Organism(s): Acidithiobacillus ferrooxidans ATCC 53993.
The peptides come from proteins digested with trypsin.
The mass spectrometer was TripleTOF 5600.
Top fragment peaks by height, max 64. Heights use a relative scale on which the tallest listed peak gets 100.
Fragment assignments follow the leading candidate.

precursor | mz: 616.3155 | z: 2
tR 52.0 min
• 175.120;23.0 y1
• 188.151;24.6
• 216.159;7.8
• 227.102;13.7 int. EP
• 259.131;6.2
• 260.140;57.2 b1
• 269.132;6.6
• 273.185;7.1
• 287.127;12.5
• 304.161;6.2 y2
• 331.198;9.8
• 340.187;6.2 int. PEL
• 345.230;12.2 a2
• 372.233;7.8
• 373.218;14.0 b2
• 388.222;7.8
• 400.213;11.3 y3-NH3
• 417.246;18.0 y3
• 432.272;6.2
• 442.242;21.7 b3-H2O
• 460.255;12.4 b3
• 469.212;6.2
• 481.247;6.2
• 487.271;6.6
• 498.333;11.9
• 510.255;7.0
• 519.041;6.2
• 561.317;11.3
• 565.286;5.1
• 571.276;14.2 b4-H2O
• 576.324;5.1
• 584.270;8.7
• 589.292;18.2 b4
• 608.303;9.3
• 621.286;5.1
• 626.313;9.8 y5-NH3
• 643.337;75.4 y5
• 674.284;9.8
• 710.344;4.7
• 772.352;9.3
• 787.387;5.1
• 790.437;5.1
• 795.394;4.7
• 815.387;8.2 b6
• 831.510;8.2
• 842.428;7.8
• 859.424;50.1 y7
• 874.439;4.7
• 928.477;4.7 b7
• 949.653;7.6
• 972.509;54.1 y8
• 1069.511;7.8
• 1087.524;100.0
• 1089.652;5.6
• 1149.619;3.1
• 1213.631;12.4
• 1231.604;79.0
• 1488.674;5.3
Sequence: [iTRAQ4plex]-DISEPELER
P(correct): 0.99
Mods: an iTRAQ 4-plex tag on the N-terminus | Molecular formula: C49[13C]3H86N13[15N]O20 | Calculated monoisotopic mass: 1230.6214 Da | Error: -4.0 ppm | Matched intensity: 48% | Cleavages seen: 7 of 8 | Species: Acidithiobacillus ferrooxidans | Measured neutral mass: 1230.616 Da | Order not fixed by the main ion series: P5-E6